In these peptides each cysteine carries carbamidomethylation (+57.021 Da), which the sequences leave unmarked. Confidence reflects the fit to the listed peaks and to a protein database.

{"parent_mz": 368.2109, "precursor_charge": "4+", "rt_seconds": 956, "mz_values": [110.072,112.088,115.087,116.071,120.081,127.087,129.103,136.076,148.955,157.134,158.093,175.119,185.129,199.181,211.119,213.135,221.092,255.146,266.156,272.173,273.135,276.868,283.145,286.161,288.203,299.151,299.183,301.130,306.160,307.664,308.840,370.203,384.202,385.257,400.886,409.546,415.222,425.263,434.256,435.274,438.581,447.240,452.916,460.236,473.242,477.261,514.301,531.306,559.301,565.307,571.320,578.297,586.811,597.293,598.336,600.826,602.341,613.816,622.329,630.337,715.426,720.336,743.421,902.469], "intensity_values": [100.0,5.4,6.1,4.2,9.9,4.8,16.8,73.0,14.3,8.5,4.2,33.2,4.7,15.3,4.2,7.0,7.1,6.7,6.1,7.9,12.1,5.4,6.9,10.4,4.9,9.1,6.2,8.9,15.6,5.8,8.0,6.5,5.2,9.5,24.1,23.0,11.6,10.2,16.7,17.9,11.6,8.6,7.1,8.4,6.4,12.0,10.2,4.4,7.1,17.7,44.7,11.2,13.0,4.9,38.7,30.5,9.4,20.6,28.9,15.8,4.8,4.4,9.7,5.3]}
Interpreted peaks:
* 175.119 = y1
* 306.160 = y2
* 477.261 = y3
* 307.664 = y4++
* 473.242 = y7++
* 586.811 = y9++
* 622.329 = y10++
* 415.222 = y10+++
* 452.916 = y11+++
* 158.093 = y1-NH3
* 460.236 = y3-NH3
* 597.293 = y4-NH3
* 299.151 = y4-NH3++
* 578.297 = y9-NH3++
* 613.816 = y10-NH3++
* 199.181 = a2
* 157.134 = LA-CO internal
* 185.129 = LA internal
* 299.183 = AAR internal
* 110.072 = imm H
* 112.088 = imm R-NH3
* 136.076 = imm Y
Call: ILAARPYAHK[Carbamyl]MR
Est. probability: 50%
Could also be: [Carbamyl]-ILAARPYAHKMR [30%]; something unlisted [20%]
The fragments leave the site open.

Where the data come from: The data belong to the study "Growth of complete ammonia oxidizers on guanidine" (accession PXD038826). The material is from Candidatus Nitrospira inopinata. Proteomics of the comammox bacterium Nitrospira inopinata grown on guanidine or ammonium as sole substrate. The design compares protein expression between the two substrate treatments, with replicate cultures. Protein cleavage by trypsin. Tandem mass spectra were obtained on Q Exactive HF by means of HCD fragmentation.